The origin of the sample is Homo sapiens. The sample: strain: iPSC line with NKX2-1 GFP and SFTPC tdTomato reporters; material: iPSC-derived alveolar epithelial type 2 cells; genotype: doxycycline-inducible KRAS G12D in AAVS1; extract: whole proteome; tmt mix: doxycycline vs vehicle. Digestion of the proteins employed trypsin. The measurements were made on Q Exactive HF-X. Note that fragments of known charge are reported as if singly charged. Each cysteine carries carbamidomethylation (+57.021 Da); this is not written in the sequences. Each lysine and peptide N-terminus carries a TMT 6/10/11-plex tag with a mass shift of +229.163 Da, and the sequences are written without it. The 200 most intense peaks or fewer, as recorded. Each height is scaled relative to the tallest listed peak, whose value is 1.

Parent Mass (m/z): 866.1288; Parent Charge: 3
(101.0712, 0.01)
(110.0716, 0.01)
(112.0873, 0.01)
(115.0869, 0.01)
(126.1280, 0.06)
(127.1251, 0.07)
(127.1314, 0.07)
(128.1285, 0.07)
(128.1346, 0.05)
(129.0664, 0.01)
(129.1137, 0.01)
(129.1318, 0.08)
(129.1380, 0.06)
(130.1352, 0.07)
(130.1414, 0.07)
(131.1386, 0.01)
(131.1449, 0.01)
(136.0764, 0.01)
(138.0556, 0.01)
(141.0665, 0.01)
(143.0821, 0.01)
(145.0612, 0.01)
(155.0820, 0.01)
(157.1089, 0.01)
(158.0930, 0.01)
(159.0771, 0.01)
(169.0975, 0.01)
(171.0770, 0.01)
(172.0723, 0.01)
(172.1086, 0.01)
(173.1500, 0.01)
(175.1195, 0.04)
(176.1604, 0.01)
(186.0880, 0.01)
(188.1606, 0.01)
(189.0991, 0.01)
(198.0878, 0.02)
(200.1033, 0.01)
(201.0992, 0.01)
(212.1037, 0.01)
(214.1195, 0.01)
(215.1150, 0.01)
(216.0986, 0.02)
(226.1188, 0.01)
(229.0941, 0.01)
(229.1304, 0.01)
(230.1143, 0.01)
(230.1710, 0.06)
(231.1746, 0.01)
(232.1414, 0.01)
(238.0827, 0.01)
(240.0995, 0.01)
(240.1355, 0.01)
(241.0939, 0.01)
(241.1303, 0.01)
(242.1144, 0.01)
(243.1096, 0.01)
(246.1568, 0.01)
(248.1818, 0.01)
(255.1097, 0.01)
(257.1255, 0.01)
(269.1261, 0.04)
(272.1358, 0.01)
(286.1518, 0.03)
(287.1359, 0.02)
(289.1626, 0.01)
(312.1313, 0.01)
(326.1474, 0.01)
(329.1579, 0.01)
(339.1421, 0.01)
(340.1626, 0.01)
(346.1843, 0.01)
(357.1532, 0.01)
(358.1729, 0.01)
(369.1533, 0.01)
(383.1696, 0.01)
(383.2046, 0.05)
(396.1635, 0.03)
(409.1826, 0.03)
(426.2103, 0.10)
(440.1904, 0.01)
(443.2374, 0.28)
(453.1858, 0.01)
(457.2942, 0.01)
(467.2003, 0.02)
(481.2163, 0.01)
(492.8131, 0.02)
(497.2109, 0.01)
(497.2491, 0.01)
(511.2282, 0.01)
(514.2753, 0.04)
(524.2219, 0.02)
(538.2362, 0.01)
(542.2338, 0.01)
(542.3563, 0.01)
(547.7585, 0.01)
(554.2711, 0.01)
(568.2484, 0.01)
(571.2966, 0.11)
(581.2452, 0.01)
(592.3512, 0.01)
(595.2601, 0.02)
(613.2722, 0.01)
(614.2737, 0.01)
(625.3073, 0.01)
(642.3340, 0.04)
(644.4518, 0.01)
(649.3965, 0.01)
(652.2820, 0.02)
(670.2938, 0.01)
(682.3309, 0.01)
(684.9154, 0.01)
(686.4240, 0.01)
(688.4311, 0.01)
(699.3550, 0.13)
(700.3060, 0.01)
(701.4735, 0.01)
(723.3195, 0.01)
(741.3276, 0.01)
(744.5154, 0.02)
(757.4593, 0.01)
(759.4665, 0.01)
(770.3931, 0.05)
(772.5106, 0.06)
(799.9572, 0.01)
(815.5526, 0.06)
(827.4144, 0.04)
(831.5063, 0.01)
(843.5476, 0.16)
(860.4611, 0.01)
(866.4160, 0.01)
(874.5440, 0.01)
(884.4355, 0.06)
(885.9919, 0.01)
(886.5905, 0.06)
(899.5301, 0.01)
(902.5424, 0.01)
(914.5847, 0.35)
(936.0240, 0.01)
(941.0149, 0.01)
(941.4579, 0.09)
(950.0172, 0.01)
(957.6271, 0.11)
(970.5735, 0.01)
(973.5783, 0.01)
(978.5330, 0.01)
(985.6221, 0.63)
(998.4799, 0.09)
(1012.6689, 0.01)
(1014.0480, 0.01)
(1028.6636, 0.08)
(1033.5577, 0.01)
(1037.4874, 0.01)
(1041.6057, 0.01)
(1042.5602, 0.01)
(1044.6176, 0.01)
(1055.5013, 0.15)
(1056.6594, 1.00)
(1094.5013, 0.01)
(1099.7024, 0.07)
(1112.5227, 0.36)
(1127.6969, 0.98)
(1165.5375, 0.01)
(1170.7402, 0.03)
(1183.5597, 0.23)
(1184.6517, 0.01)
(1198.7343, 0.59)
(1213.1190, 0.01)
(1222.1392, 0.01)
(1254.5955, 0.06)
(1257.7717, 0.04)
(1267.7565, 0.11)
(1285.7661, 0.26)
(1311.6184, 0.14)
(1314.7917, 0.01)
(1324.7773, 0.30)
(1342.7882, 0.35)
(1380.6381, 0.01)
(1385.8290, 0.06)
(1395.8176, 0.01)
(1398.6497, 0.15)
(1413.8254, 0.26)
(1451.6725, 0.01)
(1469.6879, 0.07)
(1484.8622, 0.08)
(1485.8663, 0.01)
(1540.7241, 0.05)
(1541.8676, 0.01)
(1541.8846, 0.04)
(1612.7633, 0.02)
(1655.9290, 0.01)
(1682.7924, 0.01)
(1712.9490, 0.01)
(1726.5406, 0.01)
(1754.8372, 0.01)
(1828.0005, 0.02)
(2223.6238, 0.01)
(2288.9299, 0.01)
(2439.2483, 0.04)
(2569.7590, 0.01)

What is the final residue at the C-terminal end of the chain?
Arginine (R).

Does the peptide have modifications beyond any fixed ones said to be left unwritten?
Negative.

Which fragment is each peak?
175.1195 [y_1], 232.1414 [y_2], 289.1626 [y_3], 346.1843 [y_4], 443.2374 [y_5], 514.2753 [y_6], 571.2966 [y_7], 286.1518 [y_7++], 642.3340 [y_8], 699.3550 [y_9], 770.3931 [y_10], 827.4144 [y_11], 884.4355 [y_12], 941.4579 [y_13], 998.4799 [y_14], 1055.5013 [y_15], 1112.5227 [y_16], 1183.5597 [y_17], 1254.5955 [y_18], 1311.6184 [y_19], 1398.6497 [y_20], 1469.6879 [y_21], 1540.7241 [y_22], 1682.7924 [y_24], 644.4518 [b_2], 701.4735 [b_3], 772.5106 [b_4], 843.5476 [b_5], 914.5847 [b_6], 985.6221 [b_7], 1056.6594 [b_8], 1127.6969 [b_9], 1198.7343 [b_10], 1285.7661 [b_11], 1342.7882 [b_12], 1413.8254 [b_13], 1484.8622 [b_14], 1541.8846 [b_15], 799.9572 [b_16++], 1655.9290 [b_17], 1712.9490 [b_18], 157.1089 [y_1-H2O], 158.0930 [y_1-NH3], 215.1150 [y_2-NH3], 272.1358 [y_3-NH3], 329.1579 [y_4-NH3], 426.2103 [y_5-NH3], 497.2491 [y_6-NH3], 554.2711 [y_7-NH3], 625.3073 [y_8-NH3], 682.3309 [y_9-NH3], 1380.6381 [y_20-H2O], 1451.6725 [y_21-H2O], 1267.7565 [b_11-H2O], 1324.7773 [b_12-H2O], 1395.8176 [b_13-H2O], 744.5154 [a_4], 815.5526 [a_5], 886.5905 [a_6], 957.6271 [a_7], 1028.6636 [a_8], 1099.7024 [a_9], 1170.7402 [a_10], 1257.7717 [a_11], 1314.7917 [a_12], 1385.8290 [a_13], 860.4611 [p-NH3+++], 101.0712 [int GA-CO], 115.0869 [int AA-CO], 129.0664 [int GA], 141.0665 [int AS-H2O], 143.0821 [int AA], 145.0612 [int SG], 155.0820 [int PG], 159.0771 [int AS], 169.0975 [int AP], 172.0723 [int GGG], 186.0880 [int AGG], 198.0878 [int ASG-H2O], 200.1033 [int GAA], 212.1037 [int PGG], 214.1195 [int AAA], 216.0986 [int ASG], 226.1188 [int GAP], 229.0941 [int GGGG], 230.1143 [int AAS], 243.1096 [int AGGG], 257.1255 [int GAAG], 269.1261 [int PGGG], 287.1359 [int AASG], 112.0873 [Imm-R-NH3], 129.1137 [Imm-R], 230.1710 [intact tag], 126.1280 [reporter], 127.1251 [reporter], 127.1314 [reporter], 128.1285 [reporter], 128.1346 [reporter], 129.1318 [reporter], 129.1380 [reporter], 130.1352 [reporter], 130.1414 [reporter], 131.1386 [reporter], 131.1449 [reporter], 231.1746 [intact tag 13C], 1485.8663 [b_14 13C]

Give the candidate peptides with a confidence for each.
GKGAAAAAAASGAAGGGGGGAGAGAPGGGR
Estimated confidence: 0.99
Other contenders: -

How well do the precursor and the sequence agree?
Theory gives m/z 866.1283; the error is then +0.5 ppm.

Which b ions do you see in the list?
b2, b3, b4, b5, b6, b7, b8, b9, b10, b11, b12, b13, b14, b15, b16, b17 and b18.

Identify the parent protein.
Integrator complex subunit 3 (INTS3, Q68E01), residues 6 to 35.